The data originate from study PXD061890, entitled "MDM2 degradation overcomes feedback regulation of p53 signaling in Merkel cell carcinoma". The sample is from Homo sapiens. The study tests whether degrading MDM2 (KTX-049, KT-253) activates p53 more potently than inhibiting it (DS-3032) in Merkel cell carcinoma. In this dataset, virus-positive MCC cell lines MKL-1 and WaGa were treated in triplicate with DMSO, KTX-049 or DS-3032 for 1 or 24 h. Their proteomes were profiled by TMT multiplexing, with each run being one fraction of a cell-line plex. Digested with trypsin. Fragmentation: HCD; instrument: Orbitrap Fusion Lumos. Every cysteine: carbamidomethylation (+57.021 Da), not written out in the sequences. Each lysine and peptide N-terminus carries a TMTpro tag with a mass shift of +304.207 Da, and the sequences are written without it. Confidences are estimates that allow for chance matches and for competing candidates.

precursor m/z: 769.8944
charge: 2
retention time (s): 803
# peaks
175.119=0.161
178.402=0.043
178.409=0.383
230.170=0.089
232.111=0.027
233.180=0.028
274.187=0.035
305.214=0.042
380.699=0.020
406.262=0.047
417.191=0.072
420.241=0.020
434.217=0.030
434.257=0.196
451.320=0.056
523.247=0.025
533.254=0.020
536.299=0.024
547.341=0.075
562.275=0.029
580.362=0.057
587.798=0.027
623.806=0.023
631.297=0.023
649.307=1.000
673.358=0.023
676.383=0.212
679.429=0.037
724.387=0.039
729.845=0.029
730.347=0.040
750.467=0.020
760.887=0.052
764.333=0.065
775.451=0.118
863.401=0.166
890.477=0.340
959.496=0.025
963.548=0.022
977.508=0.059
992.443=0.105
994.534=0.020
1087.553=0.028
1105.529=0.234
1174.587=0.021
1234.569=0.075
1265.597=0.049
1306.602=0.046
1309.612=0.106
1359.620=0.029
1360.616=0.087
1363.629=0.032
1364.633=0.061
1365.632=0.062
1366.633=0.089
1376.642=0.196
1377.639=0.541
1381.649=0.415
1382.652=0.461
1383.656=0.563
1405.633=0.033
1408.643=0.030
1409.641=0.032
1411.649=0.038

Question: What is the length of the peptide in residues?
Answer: 10 residues in total.

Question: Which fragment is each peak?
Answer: y1 +R at 175.119 | y2 +V at 274.187 | y3 +C at 434.217 | y4 +Q at 562.275 | y5 +S at 649.307 | y6 +D at 764.333 | y7 +V at 863.401 | y8 +E at 992.443 | y9 +L at 1105.529 | b1 +E at 434.257 | b2 +L at 547.341 | b3 +E at 676.383 | b4 +V at 775.451 | b5 +D at 890.477 | b6 +S at 977.508 | b8 +QC at 1265.597 | y3-NH3 at 417.191 | y5-H2O at 631.297 | b6-H2O at 959.496 | b7-H2O at 1087.553 | a1 at 406.262 | parent-H2O^2 at 760.887 | cleaved tag at 305.214

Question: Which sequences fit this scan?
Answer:
1. ELEVDSQCVR, 99%